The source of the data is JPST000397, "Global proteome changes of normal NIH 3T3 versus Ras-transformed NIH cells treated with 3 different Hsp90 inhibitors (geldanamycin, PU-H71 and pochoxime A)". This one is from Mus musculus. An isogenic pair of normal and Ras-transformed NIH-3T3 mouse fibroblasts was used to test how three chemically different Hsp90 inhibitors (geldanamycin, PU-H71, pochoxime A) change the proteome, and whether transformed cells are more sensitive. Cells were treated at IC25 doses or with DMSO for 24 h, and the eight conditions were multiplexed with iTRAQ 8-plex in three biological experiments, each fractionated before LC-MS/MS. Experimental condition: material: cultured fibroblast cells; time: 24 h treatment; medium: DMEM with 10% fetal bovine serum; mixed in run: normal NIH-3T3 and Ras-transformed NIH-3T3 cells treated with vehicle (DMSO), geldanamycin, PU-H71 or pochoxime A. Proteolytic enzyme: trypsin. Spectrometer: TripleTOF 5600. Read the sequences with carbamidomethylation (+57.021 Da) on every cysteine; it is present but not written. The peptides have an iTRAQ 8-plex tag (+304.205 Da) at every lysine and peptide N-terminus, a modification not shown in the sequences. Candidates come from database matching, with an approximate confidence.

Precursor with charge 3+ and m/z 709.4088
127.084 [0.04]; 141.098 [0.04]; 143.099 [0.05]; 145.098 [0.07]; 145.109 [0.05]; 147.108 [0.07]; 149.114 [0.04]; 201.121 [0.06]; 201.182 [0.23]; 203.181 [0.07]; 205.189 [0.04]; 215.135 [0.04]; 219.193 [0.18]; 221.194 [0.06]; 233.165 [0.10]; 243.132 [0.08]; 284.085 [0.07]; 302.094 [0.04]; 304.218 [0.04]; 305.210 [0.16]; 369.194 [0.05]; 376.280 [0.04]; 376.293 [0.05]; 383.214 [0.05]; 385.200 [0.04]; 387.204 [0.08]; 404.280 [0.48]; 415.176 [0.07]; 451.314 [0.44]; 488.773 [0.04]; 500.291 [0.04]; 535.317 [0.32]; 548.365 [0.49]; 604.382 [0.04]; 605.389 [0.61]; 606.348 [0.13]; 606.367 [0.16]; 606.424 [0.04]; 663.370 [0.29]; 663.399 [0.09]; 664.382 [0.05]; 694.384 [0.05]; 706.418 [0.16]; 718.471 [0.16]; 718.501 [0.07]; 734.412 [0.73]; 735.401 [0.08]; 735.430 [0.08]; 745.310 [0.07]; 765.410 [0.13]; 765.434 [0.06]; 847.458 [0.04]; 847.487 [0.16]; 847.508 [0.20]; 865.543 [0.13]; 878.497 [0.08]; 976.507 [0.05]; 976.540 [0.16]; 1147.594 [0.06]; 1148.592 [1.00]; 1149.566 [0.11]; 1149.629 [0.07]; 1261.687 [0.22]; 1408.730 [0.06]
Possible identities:
#1 VMAGALEGDIFIGPK	65%
#2 VMAGALEGDLFIGPK	35%
Leucine and isoleucine cannot be told apart here.
Fragment assignments, assuming the first: 243.132 is internal LE; 284.085 is internal EGD-H2O; 302.094 is internal EGD; 305.210 is tag ion; 376.280 is a1; 404.280 is b1; 451.314 is y1; 535.317 is b2; 548.365 is y2; 605.389 is y3; 606.367 is b3; 663.370 is b4; 706.418 is a5; 718.471 is y4; 734.412 is b5; 847.508 is b6; 865.543 is y5; 976.540 is b7; 1148.592 is b9; 1261.687 is b10; 1408.730 is b11